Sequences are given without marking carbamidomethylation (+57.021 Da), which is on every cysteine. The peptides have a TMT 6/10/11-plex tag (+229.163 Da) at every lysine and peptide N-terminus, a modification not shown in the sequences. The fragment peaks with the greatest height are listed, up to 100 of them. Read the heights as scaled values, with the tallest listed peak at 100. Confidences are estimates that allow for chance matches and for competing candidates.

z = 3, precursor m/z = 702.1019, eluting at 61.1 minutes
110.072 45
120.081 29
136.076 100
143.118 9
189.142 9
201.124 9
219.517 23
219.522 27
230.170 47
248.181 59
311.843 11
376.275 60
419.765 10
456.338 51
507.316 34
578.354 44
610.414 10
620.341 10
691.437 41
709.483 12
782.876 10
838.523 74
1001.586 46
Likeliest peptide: LIPGVEYLVSIIAMK - 0.99
PTMs: only the fixed ones
Molecular formula: C94[13C]8H172N18[15N]2O24S
Mass error: +2.6 ppm
Explained intensity: 68%
Bond coverage: 9 of 14
Protein match: Tenascin (TNC, P24821)
Stretches of unproven order: L1-I2, P3-G4, L8-I11
Peak labels:
y1	376.275
y2	507.316
y3	578.354
y4	691.437
b2	456.338
b4	610.414
b5	709.483
b6	838.523
b7	1001.586
internal-SI	201.124
imm. Y	136.076
intact tag	230.170

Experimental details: Biological source: Homo sapiens. For digestion, trypsin was used. Fragment ions were generated by HCD.